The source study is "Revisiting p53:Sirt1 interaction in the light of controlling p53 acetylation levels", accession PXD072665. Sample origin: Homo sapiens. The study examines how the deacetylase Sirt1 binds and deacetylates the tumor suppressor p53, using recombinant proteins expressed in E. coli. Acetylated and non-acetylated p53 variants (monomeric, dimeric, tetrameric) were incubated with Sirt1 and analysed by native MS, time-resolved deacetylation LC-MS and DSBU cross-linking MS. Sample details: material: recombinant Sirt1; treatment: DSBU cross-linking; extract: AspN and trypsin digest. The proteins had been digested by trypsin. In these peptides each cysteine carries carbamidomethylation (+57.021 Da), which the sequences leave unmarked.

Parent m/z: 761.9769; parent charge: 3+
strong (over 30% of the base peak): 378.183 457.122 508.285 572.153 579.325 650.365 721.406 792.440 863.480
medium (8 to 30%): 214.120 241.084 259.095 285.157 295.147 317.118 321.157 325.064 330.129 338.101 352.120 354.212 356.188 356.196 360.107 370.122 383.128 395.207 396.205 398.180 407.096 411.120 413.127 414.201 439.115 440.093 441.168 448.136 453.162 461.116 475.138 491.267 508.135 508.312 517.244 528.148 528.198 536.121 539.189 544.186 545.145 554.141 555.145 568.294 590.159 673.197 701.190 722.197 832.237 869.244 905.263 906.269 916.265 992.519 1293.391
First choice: EDDDDEGEEEEEAAAAAIGYR
Confidence in the match: high
Close rivals: none in contention
Error: +6.7 ppm | Intensity explained: 56% | Backbone bonds with an ion: 12 of 20 | Source protein: NAD-dependent protein deacetylase sirtuin-1 (SIRT1, Q96EB6) | Protein positions: 123-143 | Organism: Homo sapiens | Observed mass: 2282.909 Da | Order not fixed by the main ion series: E1-D3, E6-E8, G19-R21
Interpreted peaks: internal AAA 214.120, internal EE-H2O 241.084, internal EE 259.095, internal AAAA 285.157, y2-NH3 321.157, internal EEA 330.129, b3 360.107, y3-NH3 378.183, y3 395.207, b4-H2O 457.122, internal DDDD 461.116, b4 475.138, y4-NH3 491.267, y4 508.285, b5-H2O 572.153, y5 579.325, b5 590.159, y6 650.365, b6-H2O 701.190, y7 721.406, y8 792.440, y9 863.480, b8 905.263, y10 992.519